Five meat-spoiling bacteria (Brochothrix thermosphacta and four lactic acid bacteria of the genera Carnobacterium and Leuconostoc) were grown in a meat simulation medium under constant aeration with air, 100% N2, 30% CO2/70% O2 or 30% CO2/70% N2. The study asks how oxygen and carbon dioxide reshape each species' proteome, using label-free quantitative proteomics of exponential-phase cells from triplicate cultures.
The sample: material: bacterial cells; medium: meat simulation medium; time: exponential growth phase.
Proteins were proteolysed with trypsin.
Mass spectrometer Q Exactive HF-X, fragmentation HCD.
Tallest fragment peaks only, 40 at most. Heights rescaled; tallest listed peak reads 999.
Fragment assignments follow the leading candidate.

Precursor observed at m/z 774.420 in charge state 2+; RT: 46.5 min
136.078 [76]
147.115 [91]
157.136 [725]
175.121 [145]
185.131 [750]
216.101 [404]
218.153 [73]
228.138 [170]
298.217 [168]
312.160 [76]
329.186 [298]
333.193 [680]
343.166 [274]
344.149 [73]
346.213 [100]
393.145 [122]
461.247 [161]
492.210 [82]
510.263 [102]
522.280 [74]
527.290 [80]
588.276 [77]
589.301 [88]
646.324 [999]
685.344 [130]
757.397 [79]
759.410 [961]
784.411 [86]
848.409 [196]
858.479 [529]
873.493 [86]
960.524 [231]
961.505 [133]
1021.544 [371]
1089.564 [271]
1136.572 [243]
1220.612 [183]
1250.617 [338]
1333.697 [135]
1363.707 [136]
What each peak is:
- 136.078: Imm-Y
- 147.115: y1+
- 157.136: a2+
- 185.131: b2+
- 218.153: y2+
- 228.138: int(LN)
- 298.217: b3+
- 329.186: y3-NH3+
- 343.166: int(LND)
- 346.213: y3+
- 393.145: int(NDY)
- 461.247: y4+
- 510.263: b5-NH3+
- 527.290: b5+
- 589.301: y5+
- 646.324: y6+
- 759.410: y7+
- 858.479: y8+
- 1021.544: y9+
- 1136.572: y10+
- 1250.617: y11+
- 1363.707: y12+
Ranking: {"AILNDYVIGQDQAK": "99%"}
Mods: none
Formula: C68H110N18O23
Cleavages seen: 12 of 13
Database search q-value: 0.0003
Precursor neutral mass: 1546.825 Da
Residues the ladder does not order: A1-I2
Further peaks fit a co-eluting peptide: SQLMESITNEQLR [z=2] - y1+ 175.121, b2+ 216.101, y7+ 873.493, y8+ 960.524, y9+ 1089.564, y10+ 1220.612, y11+ 1333.697